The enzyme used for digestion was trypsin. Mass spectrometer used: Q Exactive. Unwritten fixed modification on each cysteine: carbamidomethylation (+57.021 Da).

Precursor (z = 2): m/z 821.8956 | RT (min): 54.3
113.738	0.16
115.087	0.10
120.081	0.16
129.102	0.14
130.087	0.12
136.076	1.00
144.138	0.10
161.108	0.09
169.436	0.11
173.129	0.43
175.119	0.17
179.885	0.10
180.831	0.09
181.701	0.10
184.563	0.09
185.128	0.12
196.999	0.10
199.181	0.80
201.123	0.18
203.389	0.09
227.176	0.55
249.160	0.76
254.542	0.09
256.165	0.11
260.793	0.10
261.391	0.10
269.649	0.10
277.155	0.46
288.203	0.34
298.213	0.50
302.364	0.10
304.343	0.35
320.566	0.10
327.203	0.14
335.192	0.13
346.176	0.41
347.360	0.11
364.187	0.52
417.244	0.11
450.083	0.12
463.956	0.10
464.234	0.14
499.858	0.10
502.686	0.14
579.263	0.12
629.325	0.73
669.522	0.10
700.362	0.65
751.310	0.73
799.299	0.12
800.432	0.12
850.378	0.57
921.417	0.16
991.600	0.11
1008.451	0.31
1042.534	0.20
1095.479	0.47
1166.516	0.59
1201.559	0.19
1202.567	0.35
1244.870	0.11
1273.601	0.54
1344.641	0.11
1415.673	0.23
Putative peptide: LYSIASSAVGDDETSK - secure, 99%
Modified residues: none; Bond coverage: 11 of 15; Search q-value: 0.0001; Measured neutral mass: 1641.777 Da; Stretches of unproven order: L1-Y2, G10-D11, T14-K16
Fragment annotation: y1-H2O = 129.102 | y1-NH3 = 130.087 | imm(Y) = 136.076 | a2 = 249.160 | b2 = 277.155 | y3 = 335.192 | b3-H2O = 346.176 | b3 = 364.187 | y4 = 464.234 | y5 = 579.263 | y7 = 751.310 | y8 = 850.378 | y9 = 921.417 | y10 = 1008.451 | y11 = 1095.479 | y12 = 1166.516
Likely co-fragmented peptide: IIAAACQNVAPDEIR (2+, m/z 820.93): y1 = 175.119 | b2 = 227.176 | y2 = 288.203 | b3 = 298.213 | y3 = 417.244 | y5 = 629.325 | y6 = 700.362 | y10 = 1201.559